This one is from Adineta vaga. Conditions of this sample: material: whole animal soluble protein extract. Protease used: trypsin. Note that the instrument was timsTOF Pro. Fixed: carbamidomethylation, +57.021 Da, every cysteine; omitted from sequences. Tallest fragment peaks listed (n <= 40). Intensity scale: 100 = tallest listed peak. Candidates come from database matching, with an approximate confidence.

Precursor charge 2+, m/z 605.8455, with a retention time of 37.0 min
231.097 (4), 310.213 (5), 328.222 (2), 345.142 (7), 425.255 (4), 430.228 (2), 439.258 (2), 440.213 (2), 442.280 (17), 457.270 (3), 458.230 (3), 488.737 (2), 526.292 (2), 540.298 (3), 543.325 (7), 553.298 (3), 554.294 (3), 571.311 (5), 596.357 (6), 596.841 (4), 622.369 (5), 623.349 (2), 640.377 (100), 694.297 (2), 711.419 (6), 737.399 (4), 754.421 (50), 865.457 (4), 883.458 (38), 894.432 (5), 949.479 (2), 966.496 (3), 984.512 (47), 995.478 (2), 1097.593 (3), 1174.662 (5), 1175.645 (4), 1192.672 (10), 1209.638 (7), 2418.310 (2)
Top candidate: LLTENPTPGIR, 0.99
Mods: none; Theoretical neutral mass: 1209.6717 Da; Explained intensity: 83%; Backbone bonds with an ion: 7 of 10; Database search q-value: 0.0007; Neutral mass: 1209.676 Da; Order not shown by the fragments: P8-R11
Assigned peaks: TE internal (231.097), b3-H2O (310.213), b3 (328.222), TEN internal (345.142), y4-NH3 (425.255), b4-H2O (439.258), y4 (442.280), b4 (457.270), y5-NH3 (526.292), y10-H2O 2+ (540.298), y5 (543.325), b5-H2O (553.298), b5 (571.311), parent-H2O 2+ (596.841), y6-H2O (622.369), y6-NH3 (623.349), y6 (640.377), y7-NH3 (737.399), y7 (754.421), y8-H2O (865.457), y8 (883.458), y9-H2O (966.496), y9 (984.512), y10 (1097.593)